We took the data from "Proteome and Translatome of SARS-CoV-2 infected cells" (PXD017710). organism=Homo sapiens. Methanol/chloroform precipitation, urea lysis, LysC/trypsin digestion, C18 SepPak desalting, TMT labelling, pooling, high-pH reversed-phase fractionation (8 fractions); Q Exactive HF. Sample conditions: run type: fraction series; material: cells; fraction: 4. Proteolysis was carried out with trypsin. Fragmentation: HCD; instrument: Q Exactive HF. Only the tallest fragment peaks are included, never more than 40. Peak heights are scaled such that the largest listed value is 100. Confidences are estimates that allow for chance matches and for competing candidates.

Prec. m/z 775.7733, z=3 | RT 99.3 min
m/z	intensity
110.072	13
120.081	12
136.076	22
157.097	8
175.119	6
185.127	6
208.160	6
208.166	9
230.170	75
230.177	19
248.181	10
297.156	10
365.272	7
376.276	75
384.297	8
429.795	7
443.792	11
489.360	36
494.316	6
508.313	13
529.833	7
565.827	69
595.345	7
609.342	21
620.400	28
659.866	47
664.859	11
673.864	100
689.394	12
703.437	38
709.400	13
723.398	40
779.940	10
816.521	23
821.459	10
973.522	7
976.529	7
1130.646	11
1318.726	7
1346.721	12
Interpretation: (tmt)-GK(tmt)IEEDSEVLM(ox)MIK(tmt)
Match confidence: 0.98
Modified residues: a TMT 6/10/11-plex tag on the N-terminus, a TMT 6/10/11-plex tag on K2, oxidation on M11 and a TMT 6/10/11-plex tag on K14; Molecular formula: C93[13C]12H180N19[15N]3O31S2; Calculated monoisotopic mass: 2324.2940 Da; Mass error: +1.8 ppm; Share of listed intensity explained: 69%; Source protein: Protein CutA (CUTA, O60888); Protein positions: 111-124; Taxon: Homo sapiens; Neutral mass: 2324.298 Da
Marked peaks:
m/z 230.170: intact tag
m/z 376.276: y1
m/z 443.792: b4^2+
m/z 489.360: y2
m/z 508.313: b5^2+
m/z 565.827: b6^2+
m/z 609.342: b7^2+
m/z 620.400: y3
m/z 664.859: b8-18^2+
m/z 673.864: b8^2+
m/z 703.437: y4-64
m/z 723.398: b9^2+
m/z 779.940: b10^2+
m/z 816.521: y5-64
m/z 1130.646: b6
m/z 1318.726: a8
m/z 1346.721: b8